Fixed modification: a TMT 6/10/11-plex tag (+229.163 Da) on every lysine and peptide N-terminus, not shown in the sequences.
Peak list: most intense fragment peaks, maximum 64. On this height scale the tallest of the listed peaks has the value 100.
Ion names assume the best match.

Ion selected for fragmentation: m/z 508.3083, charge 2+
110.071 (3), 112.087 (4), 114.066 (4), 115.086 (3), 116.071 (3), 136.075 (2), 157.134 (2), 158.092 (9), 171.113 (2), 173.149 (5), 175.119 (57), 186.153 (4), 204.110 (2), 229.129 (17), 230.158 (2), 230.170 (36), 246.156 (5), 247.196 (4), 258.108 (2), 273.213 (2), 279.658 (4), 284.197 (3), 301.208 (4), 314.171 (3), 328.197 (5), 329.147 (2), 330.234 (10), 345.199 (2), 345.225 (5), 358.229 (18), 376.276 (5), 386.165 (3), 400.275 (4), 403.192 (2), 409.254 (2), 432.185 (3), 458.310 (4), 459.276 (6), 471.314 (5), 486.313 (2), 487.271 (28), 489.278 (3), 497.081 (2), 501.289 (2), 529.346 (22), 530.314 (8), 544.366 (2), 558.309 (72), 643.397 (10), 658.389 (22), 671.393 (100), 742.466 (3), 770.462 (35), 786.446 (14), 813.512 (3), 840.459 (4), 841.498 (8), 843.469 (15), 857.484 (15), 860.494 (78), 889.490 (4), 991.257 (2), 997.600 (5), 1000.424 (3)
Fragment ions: 112.087 immonium R-NH3, 158.092 y(1)-NH3+, 171.113 int(VA), 175.119 y(1)+, 229.129 y(2)-NH3+, 230.170 intact tag, 246.156 y(2)+, 284.197 int(ALV), 314.171 int(EAL), 328.197 y(3)-NH3+, 330.234 a(1)+, 345.225 y(3)+, 358.229 b(1)+, 458.310 y(4)+, 459.276 a(2)+, 487.271 b(2)+, 529.346 y(5)+, 530.314 a(3)+, 558.309 b(3)+, 643.397 a(4)+, 658.389 y(6)+, 671.393 b(4)+, 742.466 a(5)+, 770.462 b(5)+, 841.498 b(6)+
Top candidate: QEALVAR, probability 0.99
PTMs: only the fixed ones; Elemental formula: C41[13C]4H79N12[15N]O13; Calculated monoisotopic mass: 1014.6025 Da; Precursor error: -0.4 ppm; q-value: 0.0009

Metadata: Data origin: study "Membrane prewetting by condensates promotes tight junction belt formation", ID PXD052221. Biological source: Canis lupus familiaris. Recorded for this sample: strain: MDCK-II. The protease used was trypsin. Instrument of acquisition: Orbitrap Fusion Lumos.